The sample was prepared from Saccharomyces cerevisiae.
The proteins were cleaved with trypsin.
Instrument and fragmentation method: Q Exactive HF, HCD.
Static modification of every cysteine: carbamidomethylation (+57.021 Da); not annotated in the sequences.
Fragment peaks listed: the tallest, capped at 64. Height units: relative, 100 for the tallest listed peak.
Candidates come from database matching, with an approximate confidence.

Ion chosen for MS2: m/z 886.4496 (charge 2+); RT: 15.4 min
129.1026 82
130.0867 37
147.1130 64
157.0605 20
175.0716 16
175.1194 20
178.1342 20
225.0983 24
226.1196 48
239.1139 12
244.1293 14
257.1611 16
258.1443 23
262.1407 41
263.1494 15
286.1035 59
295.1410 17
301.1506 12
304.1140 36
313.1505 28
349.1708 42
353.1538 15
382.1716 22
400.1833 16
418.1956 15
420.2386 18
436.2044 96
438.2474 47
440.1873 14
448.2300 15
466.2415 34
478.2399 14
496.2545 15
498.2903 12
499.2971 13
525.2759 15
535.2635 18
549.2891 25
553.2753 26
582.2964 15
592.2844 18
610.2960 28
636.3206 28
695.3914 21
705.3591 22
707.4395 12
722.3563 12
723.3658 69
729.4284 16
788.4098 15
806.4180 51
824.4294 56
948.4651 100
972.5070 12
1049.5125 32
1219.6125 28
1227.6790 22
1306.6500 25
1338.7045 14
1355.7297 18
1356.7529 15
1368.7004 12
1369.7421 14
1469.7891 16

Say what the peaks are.
129.1026 y1-18
130.0867 y1-17
147.1130 y1
157.0605 internal SS-18
175.0716 internal SS
225.0983 internal HS
226.1196 internal PQ
239.1139 internal TH
244.1293 y2-18
258.1443 internal SGL
262.1407 y2
295.1410 internal PQS-18
313.1505 internal PQS
349.1708 y3
400.1833 internal PQSS
418.1956 y4-18
436.2044 y4
438.2474 a5
448.2300 b5-18
466.2415 b5
525.2759 b11^2
535.2635 b6-18
549.2891 y5
553.2753 b6
582.2964 a7
592.2844 b7-18
610.2960 b7
636.3206 y6
722.3563 y14^2
806.4180 b9-18
824.4294 b9
948.4651 y9
1049.5125 y10
1219.6125 y12
1306.6500 y13

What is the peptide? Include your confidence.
{"IGGTHSGLTPQSSISSDK": "very high"}

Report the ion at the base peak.
m/z: 948.4651 | Ion: y9 | Description: the last 9 residues (PQSSISSDK), charge 1+

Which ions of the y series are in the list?
y1, y2, y3, y4, y5, y6, y9, y10, y12, y13 and y14.

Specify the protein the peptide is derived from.
Uncharacterized protein YMR196W (YMR196W, Q04336), residues 1005 to 1022.